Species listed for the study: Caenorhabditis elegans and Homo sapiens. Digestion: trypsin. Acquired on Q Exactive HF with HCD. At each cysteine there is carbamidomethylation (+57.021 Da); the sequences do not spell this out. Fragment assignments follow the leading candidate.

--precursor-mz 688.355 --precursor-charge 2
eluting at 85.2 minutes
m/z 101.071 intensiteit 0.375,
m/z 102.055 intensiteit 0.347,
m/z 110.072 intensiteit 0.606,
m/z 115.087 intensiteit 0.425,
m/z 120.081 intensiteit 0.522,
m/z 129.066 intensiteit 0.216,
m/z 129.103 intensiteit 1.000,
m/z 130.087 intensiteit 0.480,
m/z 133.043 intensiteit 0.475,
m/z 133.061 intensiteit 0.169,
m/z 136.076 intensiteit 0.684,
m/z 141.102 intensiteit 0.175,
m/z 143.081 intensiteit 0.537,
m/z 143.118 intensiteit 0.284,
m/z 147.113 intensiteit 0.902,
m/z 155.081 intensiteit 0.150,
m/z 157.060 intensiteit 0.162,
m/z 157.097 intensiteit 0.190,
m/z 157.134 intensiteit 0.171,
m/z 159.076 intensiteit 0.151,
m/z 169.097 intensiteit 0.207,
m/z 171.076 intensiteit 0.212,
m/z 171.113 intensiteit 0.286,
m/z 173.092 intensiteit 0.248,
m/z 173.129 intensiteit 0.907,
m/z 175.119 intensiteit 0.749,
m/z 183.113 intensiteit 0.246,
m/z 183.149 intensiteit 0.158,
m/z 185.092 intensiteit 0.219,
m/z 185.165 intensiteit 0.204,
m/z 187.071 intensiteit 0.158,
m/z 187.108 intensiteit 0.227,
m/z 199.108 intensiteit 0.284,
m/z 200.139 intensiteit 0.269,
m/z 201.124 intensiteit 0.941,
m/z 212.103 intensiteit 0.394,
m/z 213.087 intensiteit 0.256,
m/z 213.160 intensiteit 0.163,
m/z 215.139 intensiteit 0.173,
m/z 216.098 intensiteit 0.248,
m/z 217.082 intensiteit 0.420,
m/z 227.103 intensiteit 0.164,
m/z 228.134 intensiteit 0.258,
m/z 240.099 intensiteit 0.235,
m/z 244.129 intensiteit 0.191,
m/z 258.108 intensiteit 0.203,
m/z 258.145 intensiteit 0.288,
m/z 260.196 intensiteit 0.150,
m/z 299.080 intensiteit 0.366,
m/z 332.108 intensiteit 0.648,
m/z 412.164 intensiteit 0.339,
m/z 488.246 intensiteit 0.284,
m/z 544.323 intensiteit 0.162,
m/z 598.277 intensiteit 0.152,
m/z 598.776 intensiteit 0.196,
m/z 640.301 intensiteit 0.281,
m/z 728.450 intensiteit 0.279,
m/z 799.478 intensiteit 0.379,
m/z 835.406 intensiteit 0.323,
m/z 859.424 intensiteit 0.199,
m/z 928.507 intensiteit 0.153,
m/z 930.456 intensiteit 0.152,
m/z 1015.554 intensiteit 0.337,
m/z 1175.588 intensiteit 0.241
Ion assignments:
101.071 → immonium Q
102.055 → immonium E
133.043 → immonium C(cam)
173.129 → a2
175.119 → y1
183.113 → b2-H2O
201.124 → b2
544.323 → y4
728.450 → y6
799.478 → y7
1015.554 → y9
1175.588 → y10
First choice: SLCSEAAIQQIR
Certainty: about even
Alternative assignments: SLCSEAALQQIR - about even